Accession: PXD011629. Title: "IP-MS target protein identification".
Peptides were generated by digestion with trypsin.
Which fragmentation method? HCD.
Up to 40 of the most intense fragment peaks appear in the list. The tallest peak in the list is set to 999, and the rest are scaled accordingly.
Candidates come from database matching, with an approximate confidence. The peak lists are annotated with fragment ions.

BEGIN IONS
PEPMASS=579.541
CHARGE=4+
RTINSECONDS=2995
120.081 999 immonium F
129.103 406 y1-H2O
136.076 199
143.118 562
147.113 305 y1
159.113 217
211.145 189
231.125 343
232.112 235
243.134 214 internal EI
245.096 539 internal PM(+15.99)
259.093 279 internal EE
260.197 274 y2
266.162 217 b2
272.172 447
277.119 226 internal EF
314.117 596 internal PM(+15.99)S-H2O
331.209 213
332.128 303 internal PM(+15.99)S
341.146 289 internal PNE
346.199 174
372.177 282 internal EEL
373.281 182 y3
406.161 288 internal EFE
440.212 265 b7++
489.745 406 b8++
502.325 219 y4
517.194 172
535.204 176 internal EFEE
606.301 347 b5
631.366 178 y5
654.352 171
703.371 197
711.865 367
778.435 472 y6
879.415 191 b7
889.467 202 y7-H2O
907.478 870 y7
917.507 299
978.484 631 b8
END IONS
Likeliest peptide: KHPNEIC(+57.02)VPM(+15.99)SVEFEELLK - 99%
Mods: carbamidomethylation on C7 and oxidation on M10 | Formula: C102H163N25O32S2 | Explained intensity: 71% | Bonds covered: 11 of 18